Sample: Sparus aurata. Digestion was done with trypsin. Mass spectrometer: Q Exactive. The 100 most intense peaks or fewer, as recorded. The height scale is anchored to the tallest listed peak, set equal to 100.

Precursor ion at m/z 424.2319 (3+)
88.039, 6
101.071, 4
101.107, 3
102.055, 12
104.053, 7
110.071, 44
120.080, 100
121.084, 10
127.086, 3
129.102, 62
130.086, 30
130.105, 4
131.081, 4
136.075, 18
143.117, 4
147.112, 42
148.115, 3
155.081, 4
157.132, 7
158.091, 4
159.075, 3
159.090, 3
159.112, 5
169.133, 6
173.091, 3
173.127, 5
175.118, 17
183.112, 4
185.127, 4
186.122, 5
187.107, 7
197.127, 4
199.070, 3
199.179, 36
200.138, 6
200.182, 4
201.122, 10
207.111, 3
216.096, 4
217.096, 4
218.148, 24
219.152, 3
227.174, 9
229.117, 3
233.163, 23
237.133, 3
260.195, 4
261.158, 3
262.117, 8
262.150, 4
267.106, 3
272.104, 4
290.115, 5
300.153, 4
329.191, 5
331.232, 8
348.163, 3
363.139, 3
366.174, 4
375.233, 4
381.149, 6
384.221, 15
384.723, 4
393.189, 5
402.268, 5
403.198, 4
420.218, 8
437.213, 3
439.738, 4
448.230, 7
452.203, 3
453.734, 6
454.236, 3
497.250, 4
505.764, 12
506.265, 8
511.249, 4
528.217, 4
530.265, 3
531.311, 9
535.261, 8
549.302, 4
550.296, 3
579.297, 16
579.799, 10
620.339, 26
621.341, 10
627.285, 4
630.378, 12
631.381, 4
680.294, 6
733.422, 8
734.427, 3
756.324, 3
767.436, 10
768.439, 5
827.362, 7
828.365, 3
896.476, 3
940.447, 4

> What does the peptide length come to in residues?
Residues: 11.

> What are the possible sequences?
1) LFNEHVEALAK, probability 0.99

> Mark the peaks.
imm(K) at 101.11 | imm(E) at 102.06 | imm(H) at 110.07 | imm(F) at 120.08 | imm(F) iso1 at 121.08 | y1-H2O at 129.10 | y1-NH3 at 130.09 | y1-H2O iso1 at 130.11 | y1 at 147.11 | y1 iso1 at 148.12 | int(AL-CO) at 157.13 | int(AL) at 185.13 | y2-H2O at 200.14 | y2-NH3 at 201.12 | y2 at 218.15 | y2 iso1 at 219.15 | int(VE) at 229.12 | a2 at 233.16 | int(HV) at 237.13 | b2 at 261.16 | int(FN) at 262.12 | int(EH) at 267.11 | int(VEA) at 300.15 | y3 at 331.23 | int(EHV-H2O) at 348.16 | int(NEH-H2O) at 363.14 | int(EHV) at 366.17 | int(NEH) at 381.15 | y7^2 at 384.22 | y7^2 iso1 at 384.72 | y4 at 402.27 | int(HVEA) at 437.21 | y8-H2O^2 at 439.74 | y9-NH3^2 at 497.25 | y9^2 at 505.76 | y9^2 iso1 at 506.27 | int(FNEH) at 528.22 | y5 at 531.31 | y10^2 at 579.30 | y10^2 iso1 at 579.80 | y6 at 630.38 | y6 iso1 at 631.38 | y7 at 767.44 | y7 iso1 at 768.44 | y8 at 896.48 | b8 at 940.45

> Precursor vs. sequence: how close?
The calculated value is m/z 424.2312, and the resulting error is +1.7 ppm.

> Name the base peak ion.
m/z 120.080 is assigned as imm(F), that is, the immonium ion of phenylalanine.

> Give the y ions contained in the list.
y1, y2, y3, y4, y5, y6, y7, y8, y9 and y10.